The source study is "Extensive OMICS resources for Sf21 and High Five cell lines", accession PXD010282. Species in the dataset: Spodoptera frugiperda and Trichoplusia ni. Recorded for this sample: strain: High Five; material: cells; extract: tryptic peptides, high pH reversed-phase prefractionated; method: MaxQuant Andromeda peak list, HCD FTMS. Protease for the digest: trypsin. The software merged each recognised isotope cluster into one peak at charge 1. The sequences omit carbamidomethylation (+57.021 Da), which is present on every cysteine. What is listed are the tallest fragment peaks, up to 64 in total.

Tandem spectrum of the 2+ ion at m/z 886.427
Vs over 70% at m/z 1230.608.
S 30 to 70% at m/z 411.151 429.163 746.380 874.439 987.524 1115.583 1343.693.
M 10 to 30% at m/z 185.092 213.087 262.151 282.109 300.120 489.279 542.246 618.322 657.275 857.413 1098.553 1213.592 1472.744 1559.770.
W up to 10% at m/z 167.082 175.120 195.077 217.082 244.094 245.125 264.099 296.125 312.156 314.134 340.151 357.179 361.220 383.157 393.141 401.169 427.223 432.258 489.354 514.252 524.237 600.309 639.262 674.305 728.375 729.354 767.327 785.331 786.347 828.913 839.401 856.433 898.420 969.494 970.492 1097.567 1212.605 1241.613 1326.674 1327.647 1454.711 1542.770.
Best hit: DPSEIDQLQQEGAVSR [high]
Formula: C72H118N22O30
Theoretical neutral mass: 1770.8384 Da
Explained intensity: 95%
Order taken from the database: none
Identified fragments: 175.120 y1, 185.092 a2, 195.077 b2-H2O, 213.087 b2, 217.082 internal-SE, 244.094 internal-DQ, 245.125 y2-NH3, 262.151 y2, 282.109 b3-H2O, 296.125 internal-PSE-H2O, 300.120 b3, 314.134 internal-PSE, 357.179 internal-IDQ, 361.220 y3, 401.169 a4, 411.151 b4-H2O, 429.163 b4, 432.258 y4, 489.279 y5, 514.252 a5, 524.237 b5-H2O, 542.246 b5, 600.309 y6-H2O, 618.322 y6, 639.262 b6-H2O, 657.275 b6, 728.375 y7-H2O, 729.354 y7-NH3, 746.380 y7, 767.327 b7-H2O, 785.331 b7, 828.913 y15^2, 856.433 y8-H2O, 857.413 y8-NH3, 874.439 y8, 898.420 b8, 970.492 y9-NH3, 987.524 y9, 1097.567 y10-H2O, 1098.553 y10-NH3, 1115.583 y10, 1212.605 y11-H2O, 1213.592 y11-NH3, 1230.608 y11, 1326.674 y12-NH3, 1343.693 y12, 1472.744 y13, 1559.770 y14